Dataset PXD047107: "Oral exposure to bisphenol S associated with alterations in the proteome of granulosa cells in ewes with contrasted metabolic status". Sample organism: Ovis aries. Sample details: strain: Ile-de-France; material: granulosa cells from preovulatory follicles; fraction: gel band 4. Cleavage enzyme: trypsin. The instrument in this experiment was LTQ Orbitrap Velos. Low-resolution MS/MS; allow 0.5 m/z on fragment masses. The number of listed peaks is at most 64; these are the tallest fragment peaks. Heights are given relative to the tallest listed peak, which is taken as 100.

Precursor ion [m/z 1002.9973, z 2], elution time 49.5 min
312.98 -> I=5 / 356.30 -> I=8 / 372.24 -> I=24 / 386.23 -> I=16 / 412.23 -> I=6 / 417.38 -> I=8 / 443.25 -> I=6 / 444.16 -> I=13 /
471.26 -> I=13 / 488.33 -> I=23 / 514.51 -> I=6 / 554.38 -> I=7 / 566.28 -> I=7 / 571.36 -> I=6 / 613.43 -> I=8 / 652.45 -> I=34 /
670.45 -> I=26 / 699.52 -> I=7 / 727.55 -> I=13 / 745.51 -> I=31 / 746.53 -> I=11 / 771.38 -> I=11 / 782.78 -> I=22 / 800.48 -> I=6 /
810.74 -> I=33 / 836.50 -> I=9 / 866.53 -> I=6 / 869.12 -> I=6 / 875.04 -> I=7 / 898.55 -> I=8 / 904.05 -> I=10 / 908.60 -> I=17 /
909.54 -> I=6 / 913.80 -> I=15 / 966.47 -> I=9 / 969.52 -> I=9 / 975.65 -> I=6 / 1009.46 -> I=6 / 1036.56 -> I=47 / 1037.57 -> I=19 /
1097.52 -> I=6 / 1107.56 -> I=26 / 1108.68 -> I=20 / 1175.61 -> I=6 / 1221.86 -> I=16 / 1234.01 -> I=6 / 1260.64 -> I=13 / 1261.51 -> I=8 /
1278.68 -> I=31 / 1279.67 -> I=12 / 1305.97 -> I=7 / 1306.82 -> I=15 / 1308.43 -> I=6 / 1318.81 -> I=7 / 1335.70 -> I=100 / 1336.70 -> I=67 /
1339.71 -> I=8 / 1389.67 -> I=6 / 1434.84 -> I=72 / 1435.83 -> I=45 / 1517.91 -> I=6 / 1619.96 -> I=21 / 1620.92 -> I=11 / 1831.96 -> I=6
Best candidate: (cam)-AAWGKVGGNAGAYGAEALER - fair
Measured neutral mass: 2003.980 Da
Labelled peaks:
y3 417.38
y4 488.33
y7 745.51
y8 908.60
y10 1036.56
y11 1107.56
y13 1278.68
y14 1335.70
y15 1434.84
y17 1619.96
y17²⁺ 810.74
b3 386.23
b4 443.25
b5 571.36
b6 670.45
b7 727.55
b9 898.55
b10 969.52
b12 1097.52
b13 1260.64
b16 1517.91
y4-NH3 471.26
y14-NH3 1318.81
b5-NH3 554.38
b6-H2O 652.45
b11-NH3 1009.46
a7 699.52
y7 isotope 746.53
y8 isotope 909.54
y10 isotope 1037.57
y11 isotope 1108.68
b13 isotope 1261.51
y13 isotope 1279.67
y14 isotope 1336.70
y15 isotope 1435.83
y17 isotope 1620.92